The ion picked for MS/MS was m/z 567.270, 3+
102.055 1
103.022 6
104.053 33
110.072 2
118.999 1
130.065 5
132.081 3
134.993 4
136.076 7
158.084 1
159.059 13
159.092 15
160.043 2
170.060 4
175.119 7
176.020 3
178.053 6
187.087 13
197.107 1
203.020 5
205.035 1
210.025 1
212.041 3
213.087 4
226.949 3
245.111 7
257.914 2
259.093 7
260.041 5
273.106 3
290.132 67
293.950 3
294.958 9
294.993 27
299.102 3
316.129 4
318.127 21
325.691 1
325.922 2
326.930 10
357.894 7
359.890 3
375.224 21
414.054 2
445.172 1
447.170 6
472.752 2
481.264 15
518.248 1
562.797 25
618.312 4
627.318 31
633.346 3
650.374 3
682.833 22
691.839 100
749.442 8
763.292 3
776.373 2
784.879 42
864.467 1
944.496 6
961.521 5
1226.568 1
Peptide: MWEEYPDVYGVRR - near certain, 99%
PTMs: none; Chemical formula: C77H110N20O22S; Theoretical neutral mass: 1698.7824 Da; Explained intensity: 74%; Backbone bonds with an ion: 9 of 12; Source protein: Chromodomain-helicase-DNA-binding protein 2 (CHD2, O14647); Protein positions: 99-111; Protein's organism: Homo sapiens; Observed mass: 1698.788 Da; Residues whose order the peaks leave open: Y9-R12
Peak labels: y1 = 175.119, y5 = 650.374, y5^2+ = 325.691, y6 = 749.442, y6^2+ = 375.224, y7 = 864.467, y8 = 961.521, y8^2+ = 481.264, y9^2+ = 562.797, y10^2+ = 627.318, y11^2+ = 691.839, y12^2+ = 784.879, b2 = 318.127, b3 = 447.170, y5-17 = 633.346, y8-17 = 944.496, y8-17^2+ = 472.752, y10-18^2+ = 618.312, y11-18^2+ = 682.833, y12-17^2+ = 776.373, a2 = 290.132, int. PD = 213.087, int. EE = 259.093, int. WE = 316.129, int. WEE = 445.172, immonium E = 102.055, immonium M = 104.053, immonium Y = 136.076, immonium W = 159.092

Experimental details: The sample derives from Homo sapiens. The sample: strain: U2OS; material: cells; extract: SUMO-modified peptides enriched; method: Q Exactive HF, unfractionated; fraction: unfractionated. Enzymatic digestion was performed using trypsin. Fragmentation was carried out by HCD.